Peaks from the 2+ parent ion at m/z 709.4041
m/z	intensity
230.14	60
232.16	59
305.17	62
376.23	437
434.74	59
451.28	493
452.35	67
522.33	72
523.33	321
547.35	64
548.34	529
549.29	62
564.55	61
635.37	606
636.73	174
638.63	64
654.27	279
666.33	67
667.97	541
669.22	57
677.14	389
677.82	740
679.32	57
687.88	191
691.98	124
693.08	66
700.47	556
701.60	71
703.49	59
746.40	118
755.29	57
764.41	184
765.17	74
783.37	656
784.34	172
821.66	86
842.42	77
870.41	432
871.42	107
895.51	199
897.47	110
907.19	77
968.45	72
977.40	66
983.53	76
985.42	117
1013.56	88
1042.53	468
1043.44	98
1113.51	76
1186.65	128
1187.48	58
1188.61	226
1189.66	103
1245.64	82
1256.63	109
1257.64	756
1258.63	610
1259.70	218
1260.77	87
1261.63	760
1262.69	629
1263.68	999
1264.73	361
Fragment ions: b4 at 783.37 | y3 at 635.37 | precursor-H2O²⁺ at 700.47 | y2 at 548.34 | y1 at 451.28 | y6 at 1042.53 | b1 at 376.23 | b5 at 870.41 | b2 at 523.33 | b3 at 654.27 | y5 at 895.51 | y4 at 764.41 | b4 13C at 784.34 | y4-H2O at 746.40 | b5 13C at 871.42 | y6 13C at 1043.44 | a5 at 842.42 | y1 13C at 452.35 | y2 13C at 549.29 | a4 at 755.29
Possible peptides:
* (+304.21)-AFMESPK(+304.21) 99%
Modified residues: a TMTpro tag on the N-terminus and a TMTpro tag on K7
Cleavages seen: 6 of 6
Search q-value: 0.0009
Residues whose order the peaks leave open: none

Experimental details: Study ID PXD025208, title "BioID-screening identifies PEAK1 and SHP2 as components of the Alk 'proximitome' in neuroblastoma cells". Species: Homo sapiens. Sample conditions: strain: neuroblastoma cell line expressing inducible ALK-BirA*; material: cells; extract: streptavidin pull-down of biotinylated proteins. The digestion used trypsin. The fragmentation method was CID, and the measurements were made on Orbitrap Fusion Lumos. Expect fragment mass errors of up to 0.5 m/z.